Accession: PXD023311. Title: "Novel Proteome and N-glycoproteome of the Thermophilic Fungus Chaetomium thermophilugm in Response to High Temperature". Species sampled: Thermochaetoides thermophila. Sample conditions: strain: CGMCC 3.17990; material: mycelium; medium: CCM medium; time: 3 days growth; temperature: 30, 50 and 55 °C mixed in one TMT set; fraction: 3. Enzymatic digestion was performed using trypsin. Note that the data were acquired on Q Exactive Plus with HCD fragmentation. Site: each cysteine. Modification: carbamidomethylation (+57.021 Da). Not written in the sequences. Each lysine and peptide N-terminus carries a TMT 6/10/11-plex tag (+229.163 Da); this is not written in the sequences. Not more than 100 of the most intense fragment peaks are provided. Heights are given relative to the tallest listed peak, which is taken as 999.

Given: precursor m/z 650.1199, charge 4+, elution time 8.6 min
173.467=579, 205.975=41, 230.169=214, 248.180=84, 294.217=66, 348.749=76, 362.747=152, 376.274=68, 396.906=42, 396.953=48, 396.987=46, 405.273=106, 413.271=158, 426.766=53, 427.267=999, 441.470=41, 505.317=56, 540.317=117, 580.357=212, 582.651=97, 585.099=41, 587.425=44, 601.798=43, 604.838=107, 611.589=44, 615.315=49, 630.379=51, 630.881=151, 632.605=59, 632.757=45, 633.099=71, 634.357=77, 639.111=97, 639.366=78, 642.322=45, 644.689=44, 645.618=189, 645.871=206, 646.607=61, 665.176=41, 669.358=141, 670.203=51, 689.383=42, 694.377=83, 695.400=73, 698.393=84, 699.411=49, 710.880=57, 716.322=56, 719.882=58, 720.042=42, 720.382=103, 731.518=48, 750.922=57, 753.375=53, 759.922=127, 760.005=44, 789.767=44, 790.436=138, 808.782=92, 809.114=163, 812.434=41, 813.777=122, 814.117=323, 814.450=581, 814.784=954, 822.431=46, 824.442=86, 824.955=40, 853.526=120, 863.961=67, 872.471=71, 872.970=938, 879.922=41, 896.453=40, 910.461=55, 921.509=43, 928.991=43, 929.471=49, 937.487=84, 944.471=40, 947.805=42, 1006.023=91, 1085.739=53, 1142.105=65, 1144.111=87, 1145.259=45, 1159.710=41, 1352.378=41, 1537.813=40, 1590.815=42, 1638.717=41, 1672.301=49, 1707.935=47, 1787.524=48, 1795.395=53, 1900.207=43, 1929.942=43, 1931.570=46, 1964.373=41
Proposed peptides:
- KHEPEEETPAKEEK (confidence 99%)
Calculated monoisotopic mass: 2596.4520 Da; Share of listed intensity explained: 42%; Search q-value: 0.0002; Protein match: Nucleolar protein 58 (CTHT_0006520, G0RYF6); Residues: 558-571; Taxon: Chaetomium thermophilum; Observed mass: 2596.450 Da; Residues whose order the peaks leave open: P9-K11
Annotation: b3++ = 427.267, y11++ = 872.970, intact tag = 230.169, y6++ = 580.357, p-NH3++++ = 645.871, p-H2O++++ = 645.618, b2++ = 362.747, y7++ = 630.881, b7++ = 669.358, y9++ = 759.922, b3 = 853.526, b5++ = 540.317, b6++ = 604.838, y13++ = 1006.023, y10++ = 824.442, b12+++ = 698.393, y12++ = 937.487, y3 = 634.357, y8++ = 695.400, y1 = 376.274, y11-H2O++ = 863.961, b1++ = 294.217, b8++ = 719.882, b8-H2O++ = 710.880, y9-H2O++ = 750.922, y2 = 505.317, b1 = 587.425, y6 = 1159.710